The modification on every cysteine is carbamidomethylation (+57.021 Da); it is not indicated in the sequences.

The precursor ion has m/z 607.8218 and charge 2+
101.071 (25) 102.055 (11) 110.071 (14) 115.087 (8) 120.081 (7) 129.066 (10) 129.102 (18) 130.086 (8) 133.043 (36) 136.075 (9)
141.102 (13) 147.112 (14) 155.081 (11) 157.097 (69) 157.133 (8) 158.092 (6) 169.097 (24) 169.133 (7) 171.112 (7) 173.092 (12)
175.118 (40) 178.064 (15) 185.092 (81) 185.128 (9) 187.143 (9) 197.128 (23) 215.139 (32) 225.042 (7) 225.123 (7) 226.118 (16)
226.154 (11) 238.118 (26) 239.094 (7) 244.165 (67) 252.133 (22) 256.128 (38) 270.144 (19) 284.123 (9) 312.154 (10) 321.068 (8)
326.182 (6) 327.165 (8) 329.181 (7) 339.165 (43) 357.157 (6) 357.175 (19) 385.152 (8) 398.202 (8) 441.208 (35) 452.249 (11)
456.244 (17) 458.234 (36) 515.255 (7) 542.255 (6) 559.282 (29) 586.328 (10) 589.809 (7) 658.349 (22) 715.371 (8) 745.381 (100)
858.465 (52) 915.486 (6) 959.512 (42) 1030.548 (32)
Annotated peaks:
175.12 y(1)
458.23 y(4)
559.28 y(5)
658.35 y(6)
745.38 y(7)
858.47 y(8)
959.51 y(9)
1030.55 y(10)
185.09 b(2)
256.13 b(3)
357.18 b(4)
158.09 y(1)-NH3
441.21 y(4)-NH3
542.26 y(5)-NH3
238.12 b(3)-H2O
339.17 b(4)-H2O
452.25 b(5)-H2O
157.10 a(2)
329.18 a(4)
141.10 int(PA-CO)
155.08 int(PG)
169.10 int(PA)
173.09 int(AT)
187.14 int(TL-CO)
197.13 int(TL-H2O)
215.14 int(TL)
252.13 int(PAT-H2O)
270.14 int(PAT)
284.12 int(PGE)
102.06 imm E
Proposed sequence: SPATLSVTPGER
Match confidence: 0.99
PTMs: none
Theoretical neutral mass: 1213.6303 Da
Error: -1.0 ppm
Bond coverage: 8 of 11
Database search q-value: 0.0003
Protein's organism: Rattus norvegicus
Measured neutral mass: 1213.629 Da
Peptide ends: one end was not made by the enzyme
Stretches of unproven order: S1-P2, P9-E11

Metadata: Sample: Rattus norvegicus. The enzyme used for digestion was trypsin.